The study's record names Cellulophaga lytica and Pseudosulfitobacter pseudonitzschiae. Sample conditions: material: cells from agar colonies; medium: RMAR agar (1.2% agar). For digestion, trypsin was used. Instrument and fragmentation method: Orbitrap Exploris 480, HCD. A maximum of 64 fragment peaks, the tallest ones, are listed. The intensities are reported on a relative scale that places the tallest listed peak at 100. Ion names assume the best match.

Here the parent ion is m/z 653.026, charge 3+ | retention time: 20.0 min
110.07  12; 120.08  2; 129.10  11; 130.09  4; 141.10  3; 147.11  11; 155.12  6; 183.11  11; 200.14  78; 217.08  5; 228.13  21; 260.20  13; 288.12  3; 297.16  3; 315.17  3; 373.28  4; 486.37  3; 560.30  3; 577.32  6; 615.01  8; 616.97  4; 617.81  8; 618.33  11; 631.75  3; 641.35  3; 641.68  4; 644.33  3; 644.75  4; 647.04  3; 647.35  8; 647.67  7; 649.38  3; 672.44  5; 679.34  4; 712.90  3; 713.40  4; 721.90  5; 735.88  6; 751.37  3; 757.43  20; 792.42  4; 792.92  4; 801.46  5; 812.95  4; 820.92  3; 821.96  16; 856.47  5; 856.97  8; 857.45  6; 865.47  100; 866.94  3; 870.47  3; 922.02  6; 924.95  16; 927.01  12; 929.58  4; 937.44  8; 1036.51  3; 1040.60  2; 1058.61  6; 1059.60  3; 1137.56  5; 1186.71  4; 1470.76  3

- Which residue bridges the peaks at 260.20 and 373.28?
  With a residue mass of 113.08, leucine or isoleucine (L/I) matches the gap of 113.08.

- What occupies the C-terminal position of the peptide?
  Lysine, symbol K.

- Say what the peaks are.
  y1 +K 147.11 | y2 +L 260.20 | y3 +I 373.28 | y4 +L 486.37 | y6 +GE 672.44 | y7 +E 801.46 | y9 +EK 1058.61 | y10 +K 1186.71 | y13(2+) +AQQ 757.43 | y14(2+) +E 821.96 | y15(2+) +S 865.47 | y15(3+) 577.32 | y16(2+) +L 922.02 | y16(3+) 615.01 | b2 +NL 228.13 | b3 +S 315.17 | y1-H2O 129.10 | y1-NH3 130.09 | y9-H2O 1040.60 | y11-NH3(2+) 649.38 | y12-H2O(2+) 712.90 | y12-NH3(2+) 713.40 | y14-H2O(2+) 812.95 | y15-H2O(2+) 856.47 | y15-NH3(2+) 856.97 | b3-H2O 297.16 | a2 200.14 | p-NH3(3+) 647.35 | SE internal 217.08 | SEA internal 288.12

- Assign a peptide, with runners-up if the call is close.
  NLSEAQQKEKEGELILK
Est. probability: 99%